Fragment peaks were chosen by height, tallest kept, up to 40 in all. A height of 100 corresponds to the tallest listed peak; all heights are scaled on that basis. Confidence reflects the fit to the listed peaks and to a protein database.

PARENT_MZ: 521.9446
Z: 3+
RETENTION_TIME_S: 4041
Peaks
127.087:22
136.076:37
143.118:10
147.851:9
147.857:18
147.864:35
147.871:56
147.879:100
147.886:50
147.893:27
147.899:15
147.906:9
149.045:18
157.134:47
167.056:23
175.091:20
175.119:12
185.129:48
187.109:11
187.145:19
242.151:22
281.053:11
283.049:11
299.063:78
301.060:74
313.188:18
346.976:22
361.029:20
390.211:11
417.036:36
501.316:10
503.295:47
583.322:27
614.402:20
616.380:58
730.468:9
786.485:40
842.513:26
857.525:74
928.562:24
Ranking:
- AMEYGAVEVITKPR (fairly confident)
Theoretical neutral mass: 1562.8127 Da | Backbone bonds with an ion: 4 of 13 | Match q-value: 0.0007 | Source protein: Protein-glutamate methylesterase/protein-glutamine glutaminase 1 (cheB1, P62636) | Residues: 97-110 | Residues the ladder does not order: A1-V7, E8-V9, T11-P13
Assignments: 136.076 Imm-Y | 175.091 a2 | 175.119 y1 | 242.151 y4-18(2+) | 501.316 y4 | 614.402 y5 | 842.513 y7
Likely interfering peptide: LAAGLLLTNR/2 at m/z 521.32, with 185.129 b2 | 313.188 b4 | 390.211 y3 | 503.295 y4 | 616.380 y5 | 786.485 y7 | 857.525 y8 | 928.562 y9

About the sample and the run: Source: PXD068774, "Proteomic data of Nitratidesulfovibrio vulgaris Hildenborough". Derived from Nitratidesulfovibrio vulgaris str. Hildenborough. Protein cleavage by trypsin. Fragmentation by HCD; spectra measured on Orbitrap Fusion.